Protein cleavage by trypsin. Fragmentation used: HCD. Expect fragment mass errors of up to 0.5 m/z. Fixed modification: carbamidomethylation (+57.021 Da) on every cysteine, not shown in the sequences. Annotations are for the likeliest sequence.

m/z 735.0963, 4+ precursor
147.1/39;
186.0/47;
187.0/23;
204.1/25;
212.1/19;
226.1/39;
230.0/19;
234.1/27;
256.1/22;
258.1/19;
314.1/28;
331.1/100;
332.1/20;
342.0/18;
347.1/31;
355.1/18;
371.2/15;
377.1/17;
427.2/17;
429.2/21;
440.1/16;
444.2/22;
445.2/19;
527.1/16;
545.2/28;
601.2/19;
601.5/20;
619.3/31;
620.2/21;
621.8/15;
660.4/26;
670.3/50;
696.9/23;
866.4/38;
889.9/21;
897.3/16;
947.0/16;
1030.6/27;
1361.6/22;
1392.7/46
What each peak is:
mz,ion
147.1,y1
234.1,y2
331.1,y3
444.2,y4
545.2,y5
660.4,y6
1030.6,y9
1361.6,y12
947.0,y17++
230.0,b2
377.1,b3
619.3,b5
314.1,y3-NH3
427.2,y4-NH3
212.1,b2-H2O
601.2,b5-H2O
897.3,y16++ or b16++
Shortlist:
  QTFLEPQNSVSSEETDDNKQN(+0.98)TLPSK, probability 0.80
  QTFLEPQNSVSSEETDDN(+0.98)KQNTLPSK, probability 0.10
  QTFLEPQNSVSSEETDDNKQ(+0.98)NTLPSK, probability 0.05
Positional isomers that this scan does not fully resolve.
Precursor neutral mass: 2936.356 Da